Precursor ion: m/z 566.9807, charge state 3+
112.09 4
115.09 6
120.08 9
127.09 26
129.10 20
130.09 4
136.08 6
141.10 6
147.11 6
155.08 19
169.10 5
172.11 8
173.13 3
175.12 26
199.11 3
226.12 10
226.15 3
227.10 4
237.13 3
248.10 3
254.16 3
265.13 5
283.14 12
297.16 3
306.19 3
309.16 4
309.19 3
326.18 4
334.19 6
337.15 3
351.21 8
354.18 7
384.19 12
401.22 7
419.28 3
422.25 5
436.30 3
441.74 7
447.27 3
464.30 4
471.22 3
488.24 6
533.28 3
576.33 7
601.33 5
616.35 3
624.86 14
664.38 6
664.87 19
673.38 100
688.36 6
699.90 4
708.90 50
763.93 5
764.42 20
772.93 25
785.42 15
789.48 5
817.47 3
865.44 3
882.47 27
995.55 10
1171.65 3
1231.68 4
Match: GPQAPPRLPPSLSPER
Match confidence: very strong, 99%
Formula: C75H123N23O22
Calculated monoisotopic mass: 1697.9213 Da
Precursor mass error: -0.6 ppm
Intensity explained: 84%
Bond coverage: 13 of 15
Observed mass: 1697.920 Da
Order not shown by the fragments: G1-P2, P14-E15
Annotation: 175.12: y1; 401.22: y3; 488.24: y4; 601.33: y5; 688.36: y6; 785.42: y7; 882.47: y8; 441.74: y8^2; 995.55: y9; 576.33: y10^2; 624.86: y11^2; 673.38: y12^2; 708.90: y13^2; 772.93: y14^2; 155.08: b2; 283.14: b3; 354.18: b4; 817.47: b8; 384.19: y3-NH3; 471.22: y4-NH3; 865.44: y8-NH3; 1231.68: y11-NH3; 616.35: y11-NH3^2; 664.38: y12-H2O^2; 664.87: y12-NH3^2; 699.90: y13-H2O^2; 763.93: y14-H2O^2; 764.42: y14-NH3^2; 265.13: b3-H2O; 337.15: b4-NH3; 127.09: a2; 326.18: a4; 789.48: a8; 141.10: AP-CO internal; 169.10: AP internal; 199.11: PE-CO internal; 226.12: PQ internal; 227.10: PE internal; 254.16: PR internal; 297.16: PQA internal; 351.21: PPR internal; 422.25: APPR internal; 464.30: PPRL internal; 112.09: immonium R-NH3

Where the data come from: The sample: run type: standard. How were the ions fragmented? By HCD. These are synthetic peptides, not a digest.